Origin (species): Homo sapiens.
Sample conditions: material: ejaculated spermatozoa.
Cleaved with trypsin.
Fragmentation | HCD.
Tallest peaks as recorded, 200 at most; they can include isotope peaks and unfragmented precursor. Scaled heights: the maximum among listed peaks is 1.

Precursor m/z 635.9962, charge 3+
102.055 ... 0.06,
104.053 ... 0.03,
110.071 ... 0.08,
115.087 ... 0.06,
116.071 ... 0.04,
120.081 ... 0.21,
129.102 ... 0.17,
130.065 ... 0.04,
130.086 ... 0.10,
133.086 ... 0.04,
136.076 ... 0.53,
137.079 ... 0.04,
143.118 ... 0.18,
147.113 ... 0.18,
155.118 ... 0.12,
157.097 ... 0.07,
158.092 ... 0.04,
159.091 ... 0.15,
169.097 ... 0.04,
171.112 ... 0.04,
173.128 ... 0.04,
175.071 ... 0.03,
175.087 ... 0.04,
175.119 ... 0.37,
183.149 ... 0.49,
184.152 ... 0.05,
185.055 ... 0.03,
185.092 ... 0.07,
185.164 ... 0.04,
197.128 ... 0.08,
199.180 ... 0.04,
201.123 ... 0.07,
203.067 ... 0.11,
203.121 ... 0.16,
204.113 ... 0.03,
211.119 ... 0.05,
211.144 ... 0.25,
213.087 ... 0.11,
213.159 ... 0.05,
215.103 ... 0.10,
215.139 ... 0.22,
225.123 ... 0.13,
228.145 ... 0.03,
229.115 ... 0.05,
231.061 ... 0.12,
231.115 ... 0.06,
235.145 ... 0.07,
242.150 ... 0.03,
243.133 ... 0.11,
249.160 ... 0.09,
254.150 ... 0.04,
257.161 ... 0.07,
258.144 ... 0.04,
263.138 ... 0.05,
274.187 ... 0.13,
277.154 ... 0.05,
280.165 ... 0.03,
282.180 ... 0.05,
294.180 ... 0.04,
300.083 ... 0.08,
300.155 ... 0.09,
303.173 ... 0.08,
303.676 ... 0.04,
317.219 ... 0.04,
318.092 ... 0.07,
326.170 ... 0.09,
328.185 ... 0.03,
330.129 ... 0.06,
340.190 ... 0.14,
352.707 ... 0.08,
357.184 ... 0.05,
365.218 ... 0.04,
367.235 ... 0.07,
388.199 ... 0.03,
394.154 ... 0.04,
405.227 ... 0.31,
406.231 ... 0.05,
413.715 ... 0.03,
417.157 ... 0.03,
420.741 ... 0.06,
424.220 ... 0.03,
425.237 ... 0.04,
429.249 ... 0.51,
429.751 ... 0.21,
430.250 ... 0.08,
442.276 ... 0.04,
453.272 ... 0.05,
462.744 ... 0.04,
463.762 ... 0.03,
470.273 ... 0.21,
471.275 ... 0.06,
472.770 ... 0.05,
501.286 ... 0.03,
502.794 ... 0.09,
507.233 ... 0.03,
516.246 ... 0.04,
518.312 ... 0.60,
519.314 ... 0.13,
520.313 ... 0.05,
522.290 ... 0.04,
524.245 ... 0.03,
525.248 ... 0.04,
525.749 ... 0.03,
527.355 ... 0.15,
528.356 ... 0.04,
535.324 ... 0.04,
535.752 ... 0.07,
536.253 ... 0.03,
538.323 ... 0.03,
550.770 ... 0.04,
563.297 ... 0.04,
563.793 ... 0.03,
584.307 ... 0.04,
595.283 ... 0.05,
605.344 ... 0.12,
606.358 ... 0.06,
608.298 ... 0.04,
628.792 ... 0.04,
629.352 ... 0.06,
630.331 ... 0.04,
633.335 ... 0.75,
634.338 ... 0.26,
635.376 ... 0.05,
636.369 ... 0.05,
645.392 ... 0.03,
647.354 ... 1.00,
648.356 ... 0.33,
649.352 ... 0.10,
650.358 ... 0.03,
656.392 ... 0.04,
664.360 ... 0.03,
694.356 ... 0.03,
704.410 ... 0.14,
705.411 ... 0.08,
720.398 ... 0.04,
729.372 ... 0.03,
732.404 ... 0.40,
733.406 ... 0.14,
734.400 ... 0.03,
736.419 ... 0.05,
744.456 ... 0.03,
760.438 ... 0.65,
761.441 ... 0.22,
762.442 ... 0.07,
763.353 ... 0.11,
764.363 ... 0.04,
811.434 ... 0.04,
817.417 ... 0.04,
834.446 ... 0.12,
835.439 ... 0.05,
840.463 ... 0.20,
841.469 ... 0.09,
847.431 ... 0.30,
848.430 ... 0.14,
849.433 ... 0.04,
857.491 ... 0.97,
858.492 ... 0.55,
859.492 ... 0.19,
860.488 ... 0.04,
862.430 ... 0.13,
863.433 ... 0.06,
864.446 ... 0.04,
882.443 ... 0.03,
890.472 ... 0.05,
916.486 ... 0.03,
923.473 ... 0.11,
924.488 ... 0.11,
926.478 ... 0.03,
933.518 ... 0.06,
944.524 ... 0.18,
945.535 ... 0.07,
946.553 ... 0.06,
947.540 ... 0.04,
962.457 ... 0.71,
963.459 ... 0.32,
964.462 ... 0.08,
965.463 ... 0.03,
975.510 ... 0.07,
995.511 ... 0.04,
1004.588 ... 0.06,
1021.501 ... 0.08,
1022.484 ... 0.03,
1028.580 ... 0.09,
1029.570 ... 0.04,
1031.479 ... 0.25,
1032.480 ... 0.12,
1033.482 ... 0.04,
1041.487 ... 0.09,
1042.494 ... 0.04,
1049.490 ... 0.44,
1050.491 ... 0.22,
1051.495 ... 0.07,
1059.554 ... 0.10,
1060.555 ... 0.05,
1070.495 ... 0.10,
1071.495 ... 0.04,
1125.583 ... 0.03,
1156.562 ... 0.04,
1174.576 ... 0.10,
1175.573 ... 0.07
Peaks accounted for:
175.119  y1 +R
274.187  y2 +V
405.227  y3 +M
518.312  y4 +L
647.354  y5 +E
760.438  y6 +L
857.491  y7 +P
429.249  y7++
944.524  y8 +S
472.770  y8++
1059.554  y9 +D
1174.576  y10 +D
228.145  b2 +AR
357.184  b3 +E
470.273  b4 +L
633.335  b5 +Y
732.404  b6 +V
847.431  b7 +D
424.220  b7++
962.457  b8 +D
1049.490  b9 +S
525.248  b9++
158.092  y1-NH3
257.161  y2-NH3
388.199  y3-NH3
501.286  y4-NH3
840.463  y7-NH3
463.762  y8-H2O++
1156.562  y10-H2O
211.119  b2-NH3
1031.479  b9-H2O
516.246  b9-H2O++
442.276  a4
605.344  a5
704.410  a6
1021.501  a9
157.097  internal SP-CO
175.071  internal DS-CO
183.149  internal PL-CO
185.055  internal DS-H2O
185.092  internal SP
203.067  internal DS
203.121  internal MV-CO
211.144  internal PL
215.103  internal VD
215.139  internal EL-CO
225.123  internal EL-H2O
231.061  internal DD
231.115  internal MV
235.145  internal YV-CO
243.133  internal EL
249.160  internal LY-CO
263.138  internal YV
277.154  internal LY
300.083  internal DDS-H2O
318.092  internal DDS
330.129  internal VDD
453.272  internal PLEL
584.307  internal PLELM
102.055  imm. E
104.053  imm. M
136.076  imm. Y
137.079  imm. Y isotope
184.152  internal PL-CO isotope
406.231  y3 isotope
429.751  y7++ isotope
430.250  y7++ 2nd isotope
471.275  b4 isotope
519.314  y4 isotope
520.313  y4 2nd isotope
525.749  b9++ isotope
634.338  b5 isotope
648.356  y5 isotope
705.411  a6 isotope
733.406  b6 isotope
761.441  y6 isotope
762.442  y6 2nd isotope
841.469  y7-NH3 isotope
848.430  b7 isotope
849.433  b7 2nd isotope
858.492  y7 isotope
859.492  y7 2nd isotope
860.488  y7 3rd isotope
945.535  y8 isotope
963.459  b8 isotope
964.462  b8 2nd isotope
965.463  b8 3rd isotope
1032.480  b9-H2O isotope
1033.482  b9-H2O 2nd isotope
1050.491  b9 isotope
1051.495  b9 2nd isotope
1060.555  y9 isotope
1175.573  y10 isotope
Possible sequences:
1. ARELYVDDSPLELMVR 0.99
Mods: none
Chemical formula: C83H136N22O27S
Monoisotopic mass: 1904.9666 Da
Mass error: +0.1 ppm
Share of listed intensity explained: 71%
Backbone bonds with an ion: 14 of 15
Protein match: Nuclear pore membrane glycoprotein 210-like (NUP210L, Q5VU65)
Residues: 137-152
Organism: Homo sapiens
Precursor neutral mass: 1904.967 Da